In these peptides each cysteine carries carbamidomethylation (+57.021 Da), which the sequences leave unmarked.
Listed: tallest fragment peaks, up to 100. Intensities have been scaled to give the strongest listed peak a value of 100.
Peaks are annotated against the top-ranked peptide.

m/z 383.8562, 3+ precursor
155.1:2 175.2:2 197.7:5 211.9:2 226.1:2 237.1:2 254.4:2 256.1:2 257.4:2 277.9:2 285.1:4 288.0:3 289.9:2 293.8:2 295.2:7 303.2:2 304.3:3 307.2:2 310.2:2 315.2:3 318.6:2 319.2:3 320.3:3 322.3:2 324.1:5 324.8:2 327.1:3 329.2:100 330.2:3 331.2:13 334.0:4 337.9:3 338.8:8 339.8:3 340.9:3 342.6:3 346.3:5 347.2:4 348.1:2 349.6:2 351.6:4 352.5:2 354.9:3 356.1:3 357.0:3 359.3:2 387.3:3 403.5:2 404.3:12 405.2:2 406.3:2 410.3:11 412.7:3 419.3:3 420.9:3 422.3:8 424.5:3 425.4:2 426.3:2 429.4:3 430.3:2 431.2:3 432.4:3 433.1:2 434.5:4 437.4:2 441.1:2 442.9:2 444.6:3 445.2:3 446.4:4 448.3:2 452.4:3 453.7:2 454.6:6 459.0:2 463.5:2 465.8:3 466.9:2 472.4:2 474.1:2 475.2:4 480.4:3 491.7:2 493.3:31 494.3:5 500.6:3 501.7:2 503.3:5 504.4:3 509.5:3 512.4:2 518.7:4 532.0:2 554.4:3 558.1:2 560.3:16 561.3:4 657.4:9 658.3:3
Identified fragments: 331.2 = y3, 503.3 = y5, 560.3 = y6, 657.4 = y7, 329.2 = y7^2, 285.1 = b2, 422.3 = b3, 493.3 = b4, 410.3 = b8^2, 404.3 = b3-18, 405.2 = b3-18 isotope, 494.3 = b4 isotope, 561.3 = y6 isotope, 658.3 = y7 isotope
Best hit: HFHAPGGN[Deamidated]GVR
Confidence in the match: 0.99
Competing matches: none found
Bonds covered: 6 of 10 | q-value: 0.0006 | Stretches of unproven order: H1-F2, G7-N8, G9-R11

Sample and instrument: The digesting enzyme was trypsin. Fragment tolerance: 0.5 m/z.